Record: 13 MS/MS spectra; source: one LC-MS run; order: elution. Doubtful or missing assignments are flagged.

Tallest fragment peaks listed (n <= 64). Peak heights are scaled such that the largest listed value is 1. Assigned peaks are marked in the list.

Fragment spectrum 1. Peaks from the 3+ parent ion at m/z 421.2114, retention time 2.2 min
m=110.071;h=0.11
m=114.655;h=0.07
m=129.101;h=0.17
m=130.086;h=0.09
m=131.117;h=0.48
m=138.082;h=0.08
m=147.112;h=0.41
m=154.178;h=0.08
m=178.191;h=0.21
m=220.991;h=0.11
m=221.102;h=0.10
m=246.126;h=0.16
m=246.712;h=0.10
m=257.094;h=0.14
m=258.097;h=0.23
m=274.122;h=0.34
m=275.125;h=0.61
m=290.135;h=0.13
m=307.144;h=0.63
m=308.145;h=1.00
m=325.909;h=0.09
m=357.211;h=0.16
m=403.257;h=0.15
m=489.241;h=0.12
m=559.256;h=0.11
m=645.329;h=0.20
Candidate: none found

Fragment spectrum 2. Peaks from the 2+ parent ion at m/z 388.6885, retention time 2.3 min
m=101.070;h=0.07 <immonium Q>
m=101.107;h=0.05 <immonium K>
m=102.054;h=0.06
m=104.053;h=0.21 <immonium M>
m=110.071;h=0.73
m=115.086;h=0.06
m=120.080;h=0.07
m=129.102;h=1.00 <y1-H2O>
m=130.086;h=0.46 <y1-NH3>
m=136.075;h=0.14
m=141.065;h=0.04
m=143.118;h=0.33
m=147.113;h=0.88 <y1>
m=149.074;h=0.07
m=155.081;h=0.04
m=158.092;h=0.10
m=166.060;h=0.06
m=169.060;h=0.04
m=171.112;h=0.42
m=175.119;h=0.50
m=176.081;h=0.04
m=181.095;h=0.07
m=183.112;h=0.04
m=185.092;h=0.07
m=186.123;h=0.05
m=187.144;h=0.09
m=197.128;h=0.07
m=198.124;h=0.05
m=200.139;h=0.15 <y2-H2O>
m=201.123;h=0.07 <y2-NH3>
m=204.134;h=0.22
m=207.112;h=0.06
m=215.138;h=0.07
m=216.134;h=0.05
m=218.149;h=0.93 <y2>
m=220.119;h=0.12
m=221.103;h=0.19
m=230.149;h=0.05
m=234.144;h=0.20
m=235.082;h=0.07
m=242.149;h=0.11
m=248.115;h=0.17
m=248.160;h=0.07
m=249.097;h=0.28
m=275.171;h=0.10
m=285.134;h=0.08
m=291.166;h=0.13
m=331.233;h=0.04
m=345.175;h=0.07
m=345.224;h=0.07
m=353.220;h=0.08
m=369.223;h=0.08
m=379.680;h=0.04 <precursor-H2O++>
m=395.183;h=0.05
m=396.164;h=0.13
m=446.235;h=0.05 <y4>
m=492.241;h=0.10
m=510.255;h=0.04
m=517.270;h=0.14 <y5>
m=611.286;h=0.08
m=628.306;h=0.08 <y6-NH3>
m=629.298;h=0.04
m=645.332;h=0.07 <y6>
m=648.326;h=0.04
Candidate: MQANNAK, probability 90%
Mods: none
Calculated monoisotopic mass: 775.3647 Da
Precursor mass error: -2.9 ppm

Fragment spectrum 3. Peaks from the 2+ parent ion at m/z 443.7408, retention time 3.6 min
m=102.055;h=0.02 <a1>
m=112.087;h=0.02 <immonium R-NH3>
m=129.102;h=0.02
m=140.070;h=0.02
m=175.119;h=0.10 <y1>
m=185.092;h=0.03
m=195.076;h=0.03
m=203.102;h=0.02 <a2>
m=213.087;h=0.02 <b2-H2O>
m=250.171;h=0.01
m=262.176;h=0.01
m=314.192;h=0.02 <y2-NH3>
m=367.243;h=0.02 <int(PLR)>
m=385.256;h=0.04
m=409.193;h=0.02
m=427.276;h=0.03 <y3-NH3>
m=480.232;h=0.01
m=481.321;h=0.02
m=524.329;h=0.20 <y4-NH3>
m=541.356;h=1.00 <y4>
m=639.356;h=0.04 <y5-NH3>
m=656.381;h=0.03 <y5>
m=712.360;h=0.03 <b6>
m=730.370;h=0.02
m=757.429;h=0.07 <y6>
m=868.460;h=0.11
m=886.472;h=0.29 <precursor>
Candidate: ETDPLRR, probability 85%
Mods: none
Calculated monoisotopic mass: 885.4668 Da
Precursor mass error: +0.2 ppm

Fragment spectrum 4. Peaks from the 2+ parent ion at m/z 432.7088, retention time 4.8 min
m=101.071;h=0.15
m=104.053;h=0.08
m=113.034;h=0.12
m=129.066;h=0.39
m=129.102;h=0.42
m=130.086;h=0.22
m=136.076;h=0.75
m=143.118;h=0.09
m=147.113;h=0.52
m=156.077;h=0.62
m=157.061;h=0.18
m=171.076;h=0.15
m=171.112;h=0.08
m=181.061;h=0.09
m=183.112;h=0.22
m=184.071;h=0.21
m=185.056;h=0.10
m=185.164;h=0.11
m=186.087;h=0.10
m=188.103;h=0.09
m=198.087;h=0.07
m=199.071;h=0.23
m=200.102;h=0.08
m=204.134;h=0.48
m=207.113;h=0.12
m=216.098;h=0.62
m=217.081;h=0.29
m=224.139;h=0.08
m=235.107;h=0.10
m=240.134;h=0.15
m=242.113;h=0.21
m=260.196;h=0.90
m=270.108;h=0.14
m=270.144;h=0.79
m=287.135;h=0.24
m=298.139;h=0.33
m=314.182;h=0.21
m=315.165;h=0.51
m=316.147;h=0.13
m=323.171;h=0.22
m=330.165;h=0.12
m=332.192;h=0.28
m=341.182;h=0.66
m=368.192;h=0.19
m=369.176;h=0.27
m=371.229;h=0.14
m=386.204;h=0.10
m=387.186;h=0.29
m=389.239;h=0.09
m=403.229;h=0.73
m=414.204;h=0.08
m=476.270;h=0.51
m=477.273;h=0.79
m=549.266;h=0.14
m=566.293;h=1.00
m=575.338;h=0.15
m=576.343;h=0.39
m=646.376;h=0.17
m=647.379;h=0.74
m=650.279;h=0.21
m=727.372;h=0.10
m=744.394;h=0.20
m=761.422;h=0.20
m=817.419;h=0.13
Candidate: unknown

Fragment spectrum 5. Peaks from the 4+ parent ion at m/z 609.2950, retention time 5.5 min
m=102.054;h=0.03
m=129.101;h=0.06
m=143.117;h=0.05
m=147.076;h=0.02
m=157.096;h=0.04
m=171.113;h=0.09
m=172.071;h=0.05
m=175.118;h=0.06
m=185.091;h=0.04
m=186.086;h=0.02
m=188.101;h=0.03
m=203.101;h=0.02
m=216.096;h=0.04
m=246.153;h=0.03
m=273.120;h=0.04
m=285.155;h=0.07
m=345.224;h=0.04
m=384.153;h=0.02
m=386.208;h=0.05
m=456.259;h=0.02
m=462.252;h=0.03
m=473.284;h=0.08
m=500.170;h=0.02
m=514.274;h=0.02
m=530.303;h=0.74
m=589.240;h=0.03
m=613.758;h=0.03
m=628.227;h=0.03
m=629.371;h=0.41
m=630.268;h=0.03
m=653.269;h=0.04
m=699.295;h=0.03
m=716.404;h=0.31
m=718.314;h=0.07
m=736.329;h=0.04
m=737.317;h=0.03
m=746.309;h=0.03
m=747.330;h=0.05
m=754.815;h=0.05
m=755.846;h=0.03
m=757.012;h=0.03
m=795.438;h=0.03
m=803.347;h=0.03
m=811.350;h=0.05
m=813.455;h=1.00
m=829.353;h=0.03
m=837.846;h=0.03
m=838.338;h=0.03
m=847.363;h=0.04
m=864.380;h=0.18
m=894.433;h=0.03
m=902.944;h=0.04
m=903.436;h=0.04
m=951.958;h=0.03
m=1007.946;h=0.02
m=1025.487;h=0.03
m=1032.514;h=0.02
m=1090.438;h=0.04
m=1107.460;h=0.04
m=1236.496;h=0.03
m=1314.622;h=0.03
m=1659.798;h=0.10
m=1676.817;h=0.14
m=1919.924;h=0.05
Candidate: no peptide assigned

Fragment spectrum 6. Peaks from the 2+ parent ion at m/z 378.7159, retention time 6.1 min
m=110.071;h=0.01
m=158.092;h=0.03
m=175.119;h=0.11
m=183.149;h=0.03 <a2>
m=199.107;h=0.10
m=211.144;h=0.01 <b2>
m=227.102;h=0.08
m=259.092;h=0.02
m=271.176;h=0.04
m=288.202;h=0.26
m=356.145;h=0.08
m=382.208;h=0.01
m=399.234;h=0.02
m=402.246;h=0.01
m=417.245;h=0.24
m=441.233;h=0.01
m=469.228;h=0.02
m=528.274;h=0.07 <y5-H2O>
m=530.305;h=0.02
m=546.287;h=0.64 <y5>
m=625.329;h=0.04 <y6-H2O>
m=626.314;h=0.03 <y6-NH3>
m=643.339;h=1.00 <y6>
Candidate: LPGENVK, probability 50%

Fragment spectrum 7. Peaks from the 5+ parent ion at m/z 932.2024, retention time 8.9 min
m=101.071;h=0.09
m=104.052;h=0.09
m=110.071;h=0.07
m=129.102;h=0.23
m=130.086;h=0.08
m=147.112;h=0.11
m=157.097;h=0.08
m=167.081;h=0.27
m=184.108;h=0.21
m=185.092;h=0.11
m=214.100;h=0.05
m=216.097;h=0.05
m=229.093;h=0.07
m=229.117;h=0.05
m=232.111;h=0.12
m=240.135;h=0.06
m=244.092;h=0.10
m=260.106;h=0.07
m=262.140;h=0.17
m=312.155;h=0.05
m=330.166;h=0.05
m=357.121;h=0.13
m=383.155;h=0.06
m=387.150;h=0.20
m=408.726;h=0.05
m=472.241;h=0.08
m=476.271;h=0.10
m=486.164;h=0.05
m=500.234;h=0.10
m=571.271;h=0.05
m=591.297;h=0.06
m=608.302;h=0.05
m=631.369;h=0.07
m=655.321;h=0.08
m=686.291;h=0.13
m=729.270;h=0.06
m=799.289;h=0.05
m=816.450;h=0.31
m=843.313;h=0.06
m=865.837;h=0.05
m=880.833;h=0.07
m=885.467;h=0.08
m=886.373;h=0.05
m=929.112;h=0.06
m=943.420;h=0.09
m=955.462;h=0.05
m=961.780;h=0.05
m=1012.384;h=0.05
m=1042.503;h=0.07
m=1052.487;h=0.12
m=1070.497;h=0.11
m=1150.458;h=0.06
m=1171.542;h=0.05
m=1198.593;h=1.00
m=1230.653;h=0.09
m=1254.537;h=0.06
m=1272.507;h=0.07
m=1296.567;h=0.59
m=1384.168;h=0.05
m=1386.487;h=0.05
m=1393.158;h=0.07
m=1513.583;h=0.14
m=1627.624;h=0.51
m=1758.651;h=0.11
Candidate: no reliable match

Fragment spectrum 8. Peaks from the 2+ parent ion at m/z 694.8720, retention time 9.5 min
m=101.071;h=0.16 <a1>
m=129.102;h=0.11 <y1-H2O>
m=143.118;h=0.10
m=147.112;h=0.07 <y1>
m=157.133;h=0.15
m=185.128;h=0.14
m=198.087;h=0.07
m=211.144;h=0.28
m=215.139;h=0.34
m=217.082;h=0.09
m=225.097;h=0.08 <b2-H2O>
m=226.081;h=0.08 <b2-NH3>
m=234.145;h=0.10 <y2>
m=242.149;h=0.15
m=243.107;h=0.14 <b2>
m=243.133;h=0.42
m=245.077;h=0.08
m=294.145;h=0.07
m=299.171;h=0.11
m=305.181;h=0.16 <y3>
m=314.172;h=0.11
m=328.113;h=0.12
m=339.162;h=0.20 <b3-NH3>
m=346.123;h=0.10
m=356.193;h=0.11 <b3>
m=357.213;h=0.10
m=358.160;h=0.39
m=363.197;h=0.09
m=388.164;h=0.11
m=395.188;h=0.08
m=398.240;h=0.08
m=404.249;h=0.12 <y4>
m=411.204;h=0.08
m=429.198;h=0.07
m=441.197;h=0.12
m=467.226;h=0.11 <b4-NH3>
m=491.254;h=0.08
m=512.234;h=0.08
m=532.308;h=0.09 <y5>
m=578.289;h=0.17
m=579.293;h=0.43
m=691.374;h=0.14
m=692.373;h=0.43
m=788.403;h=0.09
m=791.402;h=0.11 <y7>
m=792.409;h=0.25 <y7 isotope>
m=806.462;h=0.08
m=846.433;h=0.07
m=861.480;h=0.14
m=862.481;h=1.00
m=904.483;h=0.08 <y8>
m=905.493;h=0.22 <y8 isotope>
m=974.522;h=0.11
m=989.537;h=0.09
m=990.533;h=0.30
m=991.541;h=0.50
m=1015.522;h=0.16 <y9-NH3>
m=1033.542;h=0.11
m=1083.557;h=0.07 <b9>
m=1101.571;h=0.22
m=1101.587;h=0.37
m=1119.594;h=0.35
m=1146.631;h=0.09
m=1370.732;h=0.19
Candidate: QNLQLC[Carbamidomethyl]VQVASK selected as M+1, probability 90%
Mods: carbamidomethylation on C6
Calculated monoisotopic mass: 1386.7289 Da

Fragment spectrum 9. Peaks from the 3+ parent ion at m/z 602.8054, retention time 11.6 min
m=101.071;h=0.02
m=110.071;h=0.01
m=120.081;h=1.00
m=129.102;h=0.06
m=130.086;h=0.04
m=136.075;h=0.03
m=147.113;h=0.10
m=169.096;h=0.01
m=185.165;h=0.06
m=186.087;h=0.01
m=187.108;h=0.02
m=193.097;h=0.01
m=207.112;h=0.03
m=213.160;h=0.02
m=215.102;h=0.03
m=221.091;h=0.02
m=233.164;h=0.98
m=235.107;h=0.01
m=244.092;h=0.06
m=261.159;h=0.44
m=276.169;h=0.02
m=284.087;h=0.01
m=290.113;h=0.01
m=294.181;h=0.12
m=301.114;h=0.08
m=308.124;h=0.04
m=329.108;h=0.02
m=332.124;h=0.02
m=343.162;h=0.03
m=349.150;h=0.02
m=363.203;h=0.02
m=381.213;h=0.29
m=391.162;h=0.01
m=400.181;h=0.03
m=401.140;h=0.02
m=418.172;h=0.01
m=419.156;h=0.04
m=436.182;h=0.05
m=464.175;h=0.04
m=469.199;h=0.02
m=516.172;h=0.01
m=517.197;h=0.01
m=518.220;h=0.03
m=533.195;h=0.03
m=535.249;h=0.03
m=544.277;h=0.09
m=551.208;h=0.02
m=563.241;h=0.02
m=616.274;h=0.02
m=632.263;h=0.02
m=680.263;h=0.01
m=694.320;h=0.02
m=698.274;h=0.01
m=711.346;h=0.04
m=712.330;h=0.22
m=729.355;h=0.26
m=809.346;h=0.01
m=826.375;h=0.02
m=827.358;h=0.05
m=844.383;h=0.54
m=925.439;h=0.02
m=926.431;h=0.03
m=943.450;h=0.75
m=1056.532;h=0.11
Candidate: not identified

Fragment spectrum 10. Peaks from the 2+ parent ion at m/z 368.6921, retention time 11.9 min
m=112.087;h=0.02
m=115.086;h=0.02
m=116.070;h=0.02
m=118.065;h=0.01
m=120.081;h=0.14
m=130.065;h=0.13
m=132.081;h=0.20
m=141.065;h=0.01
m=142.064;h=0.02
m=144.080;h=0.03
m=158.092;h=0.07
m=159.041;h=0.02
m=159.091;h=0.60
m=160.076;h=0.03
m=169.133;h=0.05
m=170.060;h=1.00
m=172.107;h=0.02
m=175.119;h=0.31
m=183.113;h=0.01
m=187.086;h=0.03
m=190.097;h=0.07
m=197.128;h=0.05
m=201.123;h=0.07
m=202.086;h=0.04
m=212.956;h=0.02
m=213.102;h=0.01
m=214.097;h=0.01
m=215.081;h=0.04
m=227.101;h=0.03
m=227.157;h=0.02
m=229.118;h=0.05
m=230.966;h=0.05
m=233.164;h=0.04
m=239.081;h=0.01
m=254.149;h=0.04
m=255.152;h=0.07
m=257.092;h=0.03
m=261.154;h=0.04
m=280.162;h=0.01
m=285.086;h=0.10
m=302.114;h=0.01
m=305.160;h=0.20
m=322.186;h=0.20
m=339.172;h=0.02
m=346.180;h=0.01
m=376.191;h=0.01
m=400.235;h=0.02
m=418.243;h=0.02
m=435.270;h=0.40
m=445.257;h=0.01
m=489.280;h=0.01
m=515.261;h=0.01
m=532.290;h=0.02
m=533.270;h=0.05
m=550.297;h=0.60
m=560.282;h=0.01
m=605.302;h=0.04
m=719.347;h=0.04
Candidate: none found

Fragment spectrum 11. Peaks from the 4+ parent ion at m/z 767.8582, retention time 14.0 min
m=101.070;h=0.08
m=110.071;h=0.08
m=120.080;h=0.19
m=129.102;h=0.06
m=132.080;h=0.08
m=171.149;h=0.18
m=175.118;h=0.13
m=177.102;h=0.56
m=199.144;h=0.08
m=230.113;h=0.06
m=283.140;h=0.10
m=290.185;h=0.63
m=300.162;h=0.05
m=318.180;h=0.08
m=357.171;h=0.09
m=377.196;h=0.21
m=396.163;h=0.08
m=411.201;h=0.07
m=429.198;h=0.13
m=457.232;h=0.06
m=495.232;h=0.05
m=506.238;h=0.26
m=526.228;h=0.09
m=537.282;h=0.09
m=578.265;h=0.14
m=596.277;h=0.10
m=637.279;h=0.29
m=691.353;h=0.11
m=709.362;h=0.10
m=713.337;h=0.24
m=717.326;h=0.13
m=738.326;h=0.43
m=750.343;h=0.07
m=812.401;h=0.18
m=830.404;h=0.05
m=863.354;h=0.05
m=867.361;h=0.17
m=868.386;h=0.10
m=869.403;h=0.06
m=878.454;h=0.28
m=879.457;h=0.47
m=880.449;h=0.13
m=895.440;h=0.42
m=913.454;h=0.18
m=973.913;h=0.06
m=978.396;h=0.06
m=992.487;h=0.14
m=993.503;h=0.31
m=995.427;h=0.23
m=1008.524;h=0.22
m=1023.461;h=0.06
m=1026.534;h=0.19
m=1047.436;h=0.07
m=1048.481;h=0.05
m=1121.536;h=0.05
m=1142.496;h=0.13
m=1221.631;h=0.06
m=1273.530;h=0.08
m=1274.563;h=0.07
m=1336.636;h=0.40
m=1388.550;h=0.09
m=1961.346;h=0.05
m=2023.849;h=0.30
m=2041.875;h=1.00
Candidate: not identified

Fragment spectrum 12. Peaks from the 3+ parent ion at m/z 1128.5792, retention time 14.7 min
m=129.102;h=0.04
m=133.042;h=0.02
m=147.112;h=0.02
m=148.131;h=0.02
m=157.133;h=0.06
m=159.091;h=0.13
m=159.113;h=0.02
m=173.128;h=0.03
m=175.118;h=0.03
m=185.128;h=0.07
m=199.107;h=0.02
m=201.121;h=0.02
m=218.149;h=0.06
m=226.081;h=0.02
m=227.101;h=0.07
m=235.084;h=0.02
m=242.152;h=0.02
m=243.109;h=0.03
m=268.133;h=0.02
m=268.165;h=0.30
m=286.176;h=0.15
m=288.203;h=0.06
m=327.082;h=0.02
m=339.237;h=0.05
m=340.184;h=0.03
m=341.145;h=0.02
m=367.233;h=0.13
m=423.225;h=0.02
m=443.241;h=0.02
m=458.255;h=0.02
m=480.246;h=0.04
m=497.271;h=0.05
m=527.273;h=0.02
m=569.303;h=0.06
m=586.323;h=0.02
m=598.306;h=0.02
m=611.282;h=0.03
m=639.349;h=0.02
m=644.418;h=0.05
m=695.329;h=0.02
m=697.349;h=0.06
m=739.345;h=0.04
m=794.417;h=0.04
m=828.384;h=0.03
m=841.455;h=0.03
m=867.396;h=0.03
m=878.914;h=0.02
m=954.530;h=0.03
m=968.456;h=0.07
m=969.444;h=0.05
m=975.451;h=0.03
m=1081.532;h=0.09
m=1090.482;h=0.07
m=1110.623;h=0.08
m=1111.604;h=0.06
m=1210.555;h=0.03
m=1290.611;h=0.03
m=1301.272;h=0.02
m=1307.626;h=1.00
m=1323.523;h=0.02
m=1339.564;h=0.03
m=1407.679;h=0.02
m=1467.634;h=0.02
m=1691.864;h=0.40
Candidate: no confident match

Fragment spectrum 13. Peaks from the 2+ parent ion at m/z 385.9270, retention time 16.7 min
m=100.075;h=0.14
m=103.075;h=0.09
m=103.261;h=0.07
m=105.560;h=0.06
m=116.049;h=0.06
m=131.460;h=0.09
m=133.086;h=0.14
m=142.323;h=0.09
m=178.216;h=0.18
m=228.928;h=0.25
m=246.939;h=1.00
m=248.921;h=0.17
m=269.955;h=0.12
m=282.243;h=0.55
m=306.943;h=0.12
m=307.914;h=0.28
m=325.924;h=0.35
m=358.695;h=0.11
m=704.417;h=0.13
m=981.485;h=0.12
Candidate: unidentified

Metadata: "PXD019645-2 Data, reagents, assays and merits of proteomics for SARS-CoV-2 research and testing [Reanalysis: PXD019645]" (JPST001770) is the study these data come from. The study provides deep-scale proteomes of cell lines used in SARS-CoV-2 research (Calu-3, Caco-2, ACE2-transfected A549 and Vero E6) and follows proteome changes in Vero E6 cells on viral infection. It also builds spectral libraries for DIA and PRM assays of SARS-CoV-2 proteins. For digestion, trypsin was used. Tandem mass spectra were obtained on Orbitrap Fusion Lumos.